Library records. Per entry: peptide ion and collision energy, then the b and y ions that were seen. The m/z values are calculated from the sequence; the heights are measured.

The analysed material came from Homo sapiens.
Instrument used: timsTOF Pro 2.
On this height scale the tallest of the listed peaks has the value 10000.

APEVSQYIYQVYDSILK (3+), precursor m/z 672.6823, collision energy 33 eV
{260.197, 7554} y2+ | {460.313, 3958} y4+ | {564.800, 6250} y9++ | {575.340, 3542} y5+ | {612.299, 5884} b6+ | {738.403, 10000} y6+
{775.362, 4270} b7+ | {837.472, 8022} y7+ | {888.446, 3438} b8+ | {965.530, 2917} y8+ | {1051.510, 4636} b9+ | {1128.594, 2551} y9+
{1179.568, 4011} b10+ | {1241.678, 2605} y10+

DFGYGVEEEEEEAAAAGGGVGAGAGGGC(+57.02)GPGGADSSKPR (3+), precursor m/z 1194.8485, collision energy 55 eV
{272.172, 682} y2+ | {320.124, 8789} b3+ | {400.267, 8408} y3+ | {437.723, 682} y9++ | {483.187, 6289} b4+ | {486.249, 7578} y10++
{540.209, 4395} b5+ | {574.331, 4395} y5+ | {639.277, 6514} b6+ | {651.796, 9849} y14++ | {680.307, 7729} y15++ | {744.336, 10000} y17++
{760.395, 6211} y7+ | {768.320, 9014} b7+ | {808.366, 7578} y19++ | {874.438, 2803} y9+ | {886.411, 6665} y21++ | {897.362, 3257} b8+
{943.432, 8105} y23++ | {971.490, 3865} y10+ | {978.951, 5605} y24++ | {1014.469, 9014} y25++ | {1026.405, 4924} b9+ | {1028.512, 3181} y11+
{1085.506, 7046} y27++ | {1150.028, 6440} y28++ | {1155.448, 4016} b10+ | {1279.070, 4622} y30++ | {1284.490, 2878} b11+ | {1343.592, 2803} y31++
{1408.113, 2500} y32++ | {1472.634, 4697} y33++ | {1484.570, 3635} b13+ | {1550.679, 7046} y35++ | {1615.724, 4697} y19+ | {1697.681, 3789} b16+

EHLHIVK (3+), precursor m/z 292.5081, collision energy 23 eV
{246.181, 7939} y2+ | {259.130, 10000} b4++ | {267.109, 7500} b2+ | {359.265, 8013} y3+ | {380.193, 6396} b3+ | {496.324, 8013} y4+
{517.252, 6030} b4+

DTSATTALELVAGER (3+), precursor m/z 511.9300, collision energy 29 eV
{216.614, 841} y4++ | {432.220, 10000} y4+ | {531.289, 6260} y5+ | {577.246, 6821} b6+ | {644.373, 7290} y6+ | {648.284, 3552} b7+
{761.368, 6450} b8+ | {773.415, 3179} y7+

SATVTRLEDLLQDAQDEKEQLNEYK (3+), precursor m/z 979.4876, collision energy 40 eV
{310.176, 10000} y2+ | {359.193, 5679} b4+ | {439.219, 4443} y3+ | {487.251, 555} b9++ | {616.341, 3333} b6+ | {648.309, 5308} y10++
{666.346, 3271} y5+ | {712.339, 7407} y11++ | {747.857, 5864} y12++ | {869.400, 3704} y14++ | {943.461, 5493} b17++ | {982.484, 4568} y16++
{1086.579, 2654} b10+ | {1104.519, 4814} y18++ | {1199.663, 4568} b11+ | {1249.622, 6172} b22++ | {1295.611, 2098} y10+ | {1314.143, 5186} b23++

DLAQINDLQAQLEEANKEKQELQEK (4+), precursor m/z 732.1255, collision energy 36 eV
{428.214, 5688} b4+ | {517.298, 3594} y4+ | {541.298, 3772} b5+ | {646.341, 3713} y5+ | {655.341, 3892} b6+ | {737.381, 7783} y12++
{770.368, 4731} b7+ | {801.902, 3652} y13++ | {858.444, 7065} y14++ | {883.452, 3594} b8+ | {922.473, 4971} y15++ | {957.992, 5327} y16++
{1022.021, 10000} y17++ | {1078.563, 4131} y18++ | {1136.077, 4971} y19++ | {1193.098, 3474} y20++ | {1273.675, 1497} y10+

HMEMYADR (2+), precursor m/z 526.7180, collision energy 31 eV
{361.183, 9072} y3+ | {398.149, 7837} b3+ | {524.246, 8970} y4+ | {529.190, 7114} b4+ | {655.287, 9482} y5+ | {763.290, 5981} b6+
{784.329, 10000} y6+ | {878.317, 4949} b7+ | {915.370, 3918} y7+

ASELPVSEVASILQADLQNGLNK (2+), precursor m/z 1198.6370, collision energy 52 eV
{431.261, 7856} y4+ | {597.324, 10000} b6+ | {813.399, 5610} b8+ | {901.474, 919} y8+ | {912.467, 5713} b9+ | {983.504, 3877} b10+
{1070.536, 6328} b11+ | {1183.620, 5815} b12+ | {1296.705, 7856} b13+

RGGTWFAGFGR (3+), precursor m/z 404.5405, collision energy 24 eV
{271.151, 3162} b3+ | {279.643, 6611} b5++ | {372.199, 3333} b4+ | {379.209, 4541} y3+ | {436.230, 5518} y4+ | {507.267, 10000} y5+
{558.278, 7642} b5+ | {654.336, 4368} y6+ | {705.347, 5747} b6+ | {776.384, 5747} b7+

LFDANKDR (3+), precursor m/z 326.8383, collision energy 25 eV
{290.146, 4941} y2+ | {359.678, 7588} y6++ | {418.241, 5171} y3+ | {433.212, 7529} y7++ | {532.284, 1207} y4+ | {603.321, 6323} y5+
{718.348, 10000} y6+

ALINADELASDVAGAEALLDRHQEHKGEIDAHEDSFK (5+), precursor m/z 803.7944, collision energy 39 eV
{294.181, 3747} y2+ | {298.213, 6116} b3+ | {381.213, 4669} y3+ | {412.255, 5458} b4+ | {483.293, 6576} b5+ | {496.240, 4405} y4+
{598.320, 3288} b6+ | {625.283, 3684} y5+ | {688.328, 2959} y12++ | {727.362, 4342} b7+ | {756.857, 10000} y13++ | {762.342, 2829} y6+
{833.379, 7301} y7+ | {840.446, 4866} b8+ | {885.408, 7368} y15++ | {911.483, 3420} b9+ | {948.406, 658} y8+ | {998.515, 2500} b10+
{1031.988, 6576} y17++ | {1061.490, 2039} y9+ | {1089.502, 4539} y18++ | {1113.542, 5855} b11+ | {1202.586, 4342} y20++ | {1247.554, 2630} y11+